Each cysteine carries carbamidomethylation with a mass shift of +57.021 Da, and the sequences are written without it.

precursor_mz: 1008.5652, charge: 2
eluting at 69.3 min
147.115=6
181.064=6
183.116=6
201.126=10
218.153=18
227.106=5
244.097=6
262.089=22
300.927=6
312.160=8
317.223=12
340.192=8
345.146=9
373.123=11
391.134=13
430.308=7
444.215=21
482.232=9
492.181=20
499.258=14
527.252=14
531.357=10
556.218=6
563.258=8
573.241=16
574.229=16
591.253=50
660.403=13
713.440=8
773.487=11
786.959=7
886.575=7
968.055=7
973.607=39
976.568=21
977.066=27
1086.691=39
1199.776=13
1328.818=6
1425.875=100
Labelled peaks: 147.115 = y1 +K, 218.153 = y2 +A, 317.223 = y3 +V, 430.308 = y4 +L, 531.357 = y5 +T, 660.403 = y6 +E, 773.487 = y7 +I, 886.575 = y8 +L, 973.607 = y9 +S, 1086.691 = y10 +I, 1199.776 = y11 +I, 1328.818 = y12 +E, 1425.875 = y13 +P, 713.440 = y13 2+, 786.959 = y14 2+ +M(ox), 201.126 = b2 +VT, 444.215 = b4 +EN, 591.253 = b5 +M(ox), 183.116 = b2-H2O, 312.160 = b3-H2O, 527.252 = b5-CH4SO, 573.241 = b5-H2O, 574.229 = b5-NH3, 563.258 = a5, 976.568 = prec-CH4SO 2+, 227.106 = internal PE, 244.097 = internal EN, 262.089 = internal NM(ox), 340.192 = internal PEI, 345.146 = internal TEN, 373.123 = internal ENM(ox)-H2O, 391.134 = internal ENM(ox), 492.181 = internal TENM(ox), 977.066 = prec-CH4SO 2+ 13C
Suggested sequence: VTENM(ox)PEIISLIETLVAK
Assignment confidence: 99%
Calculated mass: 2015.0860 Da; Share of listed intensity explained: 93%; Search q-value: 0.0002; Measured neutral mass: 2015.116 Da

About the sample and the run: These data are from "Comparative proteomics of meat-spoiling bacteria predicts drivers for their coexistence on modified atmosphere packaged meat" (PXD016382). Recorded for this sample: material: bacterial cells; medium: meat simulation medium; time: exponential growth phase. The digestion used trypsin. Instrument and fragmentation method: Q Exactive HF-X, HCD.